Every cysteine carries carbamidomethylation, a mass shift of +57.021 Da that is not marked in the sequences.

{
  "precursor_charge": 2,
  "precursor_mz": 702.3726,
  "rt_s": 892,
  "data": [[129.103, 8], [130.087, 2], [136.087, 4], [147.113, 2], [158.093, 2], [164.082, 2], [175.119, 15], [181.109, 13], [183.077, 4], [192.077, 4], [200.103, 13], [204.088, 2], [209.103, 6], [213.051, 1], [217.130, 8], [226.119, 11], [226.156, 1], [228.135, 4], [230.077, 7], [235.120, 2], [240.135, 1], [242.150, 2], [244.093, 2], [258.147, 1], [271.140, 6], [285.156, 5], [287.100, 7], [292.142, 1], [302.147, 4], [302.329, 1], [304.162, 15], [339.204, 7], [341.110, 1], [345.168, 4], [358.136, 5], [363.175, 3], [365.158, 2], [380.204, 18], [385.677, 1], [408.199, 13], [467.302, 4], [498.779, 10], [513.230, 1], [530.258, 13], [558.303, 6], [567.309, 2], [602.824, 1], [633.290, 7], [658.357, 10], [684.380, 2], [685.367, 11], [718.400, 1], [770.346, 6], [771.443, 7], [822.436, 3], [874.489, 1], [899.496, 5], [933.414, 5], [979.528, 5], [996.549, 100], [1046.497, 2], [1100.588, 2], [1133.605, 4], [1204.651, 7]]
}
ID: AQAHPQLKPEER
Est. probability: 0.99
Modified residues: none
Monoisotopic mass: 1402.7317 Da
Bond coverage: 9 of 11
Protein match: TRPM8 channel-associated factor 2 (Tcaf2, Q921K8)
Labelled peaks: 158.093 = y1-NH3+ | 175.119 = y1+ | 181.109 = int AH-CO | 183.077 = b2-NH3+ | 200.103 = b2+ | 209.103 = int AH | 226.119 = int PQ | 226.156 = int KP | 235.120 = int HP | 242.150 = int QL | 271.140 = b3+ | 304.162 = y2+ | 339.204 = int PQL | 380.204 = a4+ | 408.199 = b4+ | 498.779 = y8++ | 513.230 = y4-NH3+ | 530.258 = y4+ | 558.303 = y9-H2O++ | 567.309 = y9++ | 602.824 = y10++ | 658.357 = y5+ | 771.443 = y6+ | 874.489 = b8+ | 899.496 = y7+ | 979.528 = y8-NH3+ | 996.549 = y8+ | 1100.588 = b10+ | 1133.605 = y9+ | 1204.651 = y10+

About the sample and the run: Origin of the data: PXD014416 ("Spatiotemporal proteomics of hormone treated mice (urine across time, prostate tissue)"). Material from Mus musculus was analysed. Sample details: material: prostate; treatment: untreated; time: 8 weeks. The protease here was trypsin. Spectra were recorded on Q Exactive using HCD fragmentation.